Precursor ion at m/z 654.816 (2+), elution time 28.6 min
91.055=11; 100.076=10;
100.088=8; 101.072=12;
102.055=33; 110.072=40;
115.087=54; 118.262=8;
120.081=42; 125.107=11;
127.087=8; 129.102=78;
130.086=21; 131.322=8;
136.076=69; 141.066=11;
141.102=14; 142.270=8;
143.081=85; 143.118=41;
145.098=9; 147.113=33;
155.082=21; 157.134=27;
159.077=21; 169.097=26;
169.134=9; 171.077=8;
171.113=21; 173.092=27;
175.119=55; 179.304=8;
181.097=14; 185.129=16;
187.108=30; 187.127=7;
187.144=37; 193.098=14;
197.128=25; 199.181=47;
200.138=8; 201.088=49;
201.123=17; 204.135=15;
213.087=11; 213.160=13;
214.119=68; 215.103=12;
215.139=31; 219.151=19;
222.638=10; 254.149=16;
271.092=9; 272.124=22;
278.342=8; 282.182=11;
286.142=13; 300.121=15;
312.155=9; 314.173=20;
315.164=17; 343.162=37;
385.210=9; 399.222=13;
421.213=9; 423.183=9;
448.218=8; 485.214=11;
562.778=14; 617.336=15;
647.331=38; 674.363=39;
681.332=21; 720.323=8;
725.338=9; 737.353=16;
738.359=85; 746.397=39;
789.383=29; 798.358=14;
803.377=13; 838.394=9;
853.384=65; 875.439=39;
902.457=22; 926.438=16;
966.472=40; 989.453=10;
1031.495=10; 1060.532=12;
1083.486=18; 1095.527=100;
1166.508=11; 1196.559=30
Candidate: AAAELDGPVYM(ox)R
Match probability: 99%
PTMs: oxidation on M11
Chemical formula: C56H89N15O19S
Explained intensity: 40%
From protein: Transketolase, pyridine binding domain protein (ANACAC_01051, B0MBN0)
Taxon: Anaerostipes caccae
Observed mass: 1307.617 Da
Interpreted peaks: 1095.527: y_9, 143.081: b_2, 738.359: y_6, 136.076: Imm-Y, 214.119: b_3, 853.384: y_7, 175.119: y_1, 115.087: a_2, 966.472: y_8, 674.363: y_6-CH4SO, 343.162: b_4, 102.055: Imm-E, 789.383: y_7-CH4SO, 272.124: internal-AAE, 681.332: y_5, 314.173: internal-AEL, 315.164: a_4, 254.149: internal-GPV, 617.336: y_5-CH4SO, 485.214: y_3, 725.338: b_8, 385.210: internal-AAEL

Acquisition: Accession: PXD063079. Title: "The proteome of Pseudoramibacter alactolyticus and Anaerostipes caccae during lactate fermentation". The study covers Anaerostipes caccae and Pseudoramibacter alactolyticus. Sample conditions: material: cells; time: mid-exponential phase. Peptides were generated by digestion with trypsin. Acquired on Q Exactive with HCD.